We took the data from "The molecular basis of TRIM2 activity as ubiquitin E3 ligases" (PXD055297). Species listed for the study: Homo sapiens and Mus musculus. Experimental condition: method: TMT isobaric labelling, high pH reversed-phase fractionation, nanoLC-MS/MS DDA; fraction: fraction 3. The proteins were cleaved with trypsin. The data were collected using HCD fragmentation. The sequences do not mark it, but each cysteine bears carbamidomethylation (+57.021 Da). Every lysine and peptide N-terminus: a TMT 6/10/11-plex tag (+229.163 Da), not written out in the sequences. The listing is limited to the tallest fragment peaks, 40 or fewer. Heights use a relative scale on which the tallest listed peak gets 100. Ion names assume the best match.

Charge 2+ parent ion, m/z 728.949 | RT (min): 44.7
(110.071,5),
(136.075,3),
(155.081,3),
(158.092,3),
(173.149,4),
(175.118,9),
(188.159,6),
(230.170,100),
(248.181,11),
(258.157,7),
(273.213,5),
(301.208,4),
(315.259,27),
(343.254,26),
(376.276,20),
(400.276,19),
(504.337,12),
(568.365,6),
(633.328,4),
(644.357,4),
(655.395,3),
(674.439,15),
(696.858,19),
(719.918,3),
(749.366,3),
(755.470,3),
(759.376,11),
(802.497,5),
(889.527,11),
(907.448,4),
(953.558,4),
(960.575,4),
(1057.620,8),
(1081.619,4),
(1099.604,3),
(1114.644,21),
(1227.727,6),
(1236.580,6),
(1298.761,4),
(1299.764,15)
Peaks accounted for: 376.276 = y1, 504.337 = y2, 674.439 = y4, 802.497 = y5, 889.527 = y6, 960.575 = y7, 1057.620 = y8, 1114.644 = y9, 343.254 = b1, 400.276 = b2, 568.365 = b4, 655.395 = b5, 953.558 = b8, 1081.619 = b9, 315.259 = a1, 155.081 = internal GP, 230.170 = whole tag
Possible peptides:
- IGPASQGLQK, 99%
Modifications: only the fixed ones; Monoisotopic mass: 1455.8815 Da; Bonds covered: 8 of 9; From protein: Carbonic anhydrase 2 (Ca2, P00920); Location: 149-158; Species: Mus musculus